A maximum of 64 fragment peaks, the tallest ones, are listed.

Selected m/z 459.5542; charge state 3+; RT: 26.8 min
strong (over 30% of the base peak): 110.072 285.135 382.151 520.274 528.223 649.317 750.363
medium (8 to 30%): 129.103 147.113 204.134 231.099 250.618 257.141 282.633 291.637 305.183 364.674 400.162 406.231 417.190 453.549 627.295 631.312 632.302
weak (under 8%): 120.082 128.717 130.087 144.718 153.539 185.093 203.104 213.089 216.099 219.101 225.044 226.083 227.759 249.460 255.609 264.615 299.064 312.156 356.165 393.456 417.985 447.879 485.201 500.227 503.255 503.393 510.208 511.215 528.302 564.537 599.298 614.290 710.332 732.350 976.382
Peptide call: HFDQVTENTTGK, 99%
Elemental formula: C58H89N17O22
Backbone bonds with an ion: 10 of 11
Taxon: Homo sapiens
Residues whose order the peaks leave open: H1-F2
Annotated peaks: imm(H) (110.072) | imm(F) (120.082) | y(1)-H2O (129.103) | y(1)-NH3 (130.087) | y(1) (147.113) | int(TT-H2O) (185.093) | int(TT) (203.104) | y(2) (204.134) | int(TE-H2O) (213.089) | int(NT) (216.099) | int(TE) (231.099) | b(4)-H2O++ (255.609) | a(2) (257.141) | b(4)++ (264.615) | b(2) (285.135) | y(3) (305.183) | b(6)++ (364.674) | b(3)-H2O (382.151) | b(3) (400.162) | y(4) (406.231) | precursor-H2O+++ (453.549) | a(4) (500.227) | b(4)-H2O (510.208) | y(5) (520.274) | b(4) (528.223) | a(5) (599.298) | b(5) (627.295) | y(6)-H2O (631.312) | y(6) (649.317) | b(6)-H2O (710.332) | y(7)-H2O (732.350) | y(7) (750.363)

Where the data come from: The sample was sourced from Homo sapiens. MS/MS fragmentation: HCD.